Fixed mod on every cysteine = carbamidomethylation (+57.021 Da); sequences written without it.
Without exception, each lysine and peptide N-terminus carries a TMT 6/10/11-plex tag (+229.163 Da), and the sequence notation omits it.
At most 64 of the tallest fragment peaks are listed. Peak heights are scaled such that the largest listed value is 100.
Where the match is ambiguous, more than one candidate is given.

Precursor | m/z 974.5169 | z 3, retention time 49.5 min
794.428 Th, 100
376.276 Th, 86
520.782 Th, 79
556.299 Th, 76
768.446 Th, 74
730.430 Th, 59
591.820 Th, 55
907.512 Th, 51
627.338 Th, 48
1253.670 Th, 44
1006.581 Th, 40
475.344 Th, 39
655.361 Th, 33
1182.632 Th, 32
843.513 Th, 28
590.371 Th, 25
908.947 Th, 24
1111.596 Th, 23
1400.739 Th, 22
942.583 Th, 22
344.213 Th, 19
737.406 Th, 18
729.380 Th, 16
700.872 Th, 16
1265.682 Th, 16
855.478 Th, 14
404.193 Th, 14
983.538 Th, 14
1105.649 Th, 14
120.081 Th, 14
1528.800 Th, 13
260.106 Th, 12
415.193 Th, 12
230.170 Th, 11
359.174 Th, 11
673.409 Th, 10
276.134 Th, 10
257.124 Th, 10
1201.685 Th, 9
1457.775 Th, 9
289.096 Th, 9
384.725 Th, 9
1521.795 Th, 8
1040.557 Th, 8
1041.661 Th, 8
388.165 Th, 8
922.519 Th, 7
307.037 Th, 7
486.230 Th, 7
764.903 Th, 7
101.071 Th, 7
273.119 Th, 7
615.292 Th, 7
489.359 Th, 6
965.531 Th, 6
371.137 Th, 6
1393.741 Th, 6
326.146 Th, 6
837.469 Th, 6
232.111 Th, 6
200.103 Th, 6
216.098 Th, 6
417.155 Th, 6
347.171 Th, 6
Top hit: NPDVISQGAAAFGAQCVVLGM(+15.99)DVK - high
Molecular formula: C121[13C]8H211N31[15N]2O39S2; Share of listed intensity explained: 71%; Bond coverage: 20 of 23; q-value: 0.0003; Organism: Oceanidesulfovibrio marinus; Observed mass: 2920.529 Da; Stretches of unproven order: P2-V4, G13-A14
Peak annotations: 794.43 y5, 376.28 y1, 768.45 b5, 730.43 y5-CH4SO, 907.51 y6, 1253.67 b11, 1006.58 y7, 475.34 y2, 655.36 b4, 1182.63 b10, 843.51 y6-CH4SO, 590.37 y3, 1111.60 b9, 1400.74 b12, 942.58 y7-CH4SO, 344.21 b1, 737.41 y4, 1265.68 y9, 855.48 b6, 404.19 internal FGAQ, 983.54 b7, 1105.65 y8, 120.08 imm(F), 1528.80 b14, 260.11 internal CV, 230.17 whole tag, 359.17 internal CVV, 673.41 y4-CH4SO, 276.13 internal AFG, 257.12 internal QGA, 1201.69 y9-CH4SO, 289.10 internal QC, 1521.80 y12, 1040.56 b8, 388.17 internal QCV, 101.07 imm(Q), 273.12 internal SQG, 965.53 b7-H2O, 1393.74 y10, 837.47 b6-H2O, 232.11 internal CV-CO, 200.10 internal AQ, 216.10 internal SQ, 417.16 internal GAQC, 347.17 internal AAFG

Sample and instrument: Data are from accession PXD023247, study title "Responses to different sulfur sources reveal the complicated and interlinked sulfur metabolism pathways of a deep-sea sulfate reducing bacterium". The sample material stems from Oceanidesulfovibrio marinus. Experimental condition: run type: fraction series; strain: CS1; material: cells. enzyme=trypsin. The fragmentation method was HCD, and the measurements were made on Q Exactive Plus.